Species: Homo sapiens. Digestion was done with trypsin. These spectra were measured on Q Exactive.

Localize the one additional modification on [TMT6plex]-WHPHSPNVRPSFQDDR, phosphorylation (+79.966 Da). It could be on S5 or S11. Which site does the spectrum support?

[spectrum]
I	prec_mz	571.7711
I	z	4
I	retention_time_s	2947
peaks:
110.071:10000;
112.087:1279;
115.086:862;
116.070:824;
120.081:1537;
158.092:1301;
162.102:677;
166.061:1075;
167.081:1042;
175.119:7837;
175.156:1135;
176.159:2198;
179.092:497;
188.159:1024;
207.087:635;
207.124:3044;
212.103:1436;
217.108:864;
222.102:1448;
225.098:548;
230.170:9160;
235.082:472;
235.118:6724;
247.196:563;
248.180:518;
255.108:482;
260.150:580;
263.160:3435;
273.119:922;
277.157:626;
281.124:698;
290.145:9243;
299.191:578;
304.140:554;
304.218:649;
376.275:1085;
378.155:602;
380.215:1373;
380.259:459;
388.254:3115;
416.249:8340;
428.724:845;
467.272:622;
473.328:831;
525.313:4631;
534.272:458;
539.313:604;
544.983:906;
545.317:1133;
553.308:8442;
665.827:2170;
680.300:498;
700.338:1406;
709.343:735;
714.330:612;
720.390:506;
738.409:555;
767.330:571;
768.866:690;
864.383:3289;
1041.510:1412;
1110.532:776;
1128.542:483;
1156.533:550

The site turns out to be S5: [TMT6plex]-WHPHS[Phospho]PNVRPSFQDDR. Checked against y11^2 at 665.827, y6 at 767.330 and y7 at 864.383: S5 fits, no fit for S11.

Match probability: 0.99
What each peak is:
imm. H	110.071
imm. R-17	112.087
imm. F	120.081
y1-17	158.092
y1	175.119
int. HP-28	207.124
int. PN	212.103
whole tag	230.170
int. HP	235.118
y2-17	273.119
b2^2	277.157
y2	290.145
a1	388.254
b1	416.249
b5-98^2	428.724
int. PNVR	467.272
a2	525.313
b7-98^2	534.272
b2	553.308
y11^2	665.827
y5	680.300
y12-98^2	700.338
y6	767.330
y13-98^2	768.866
y7	864.383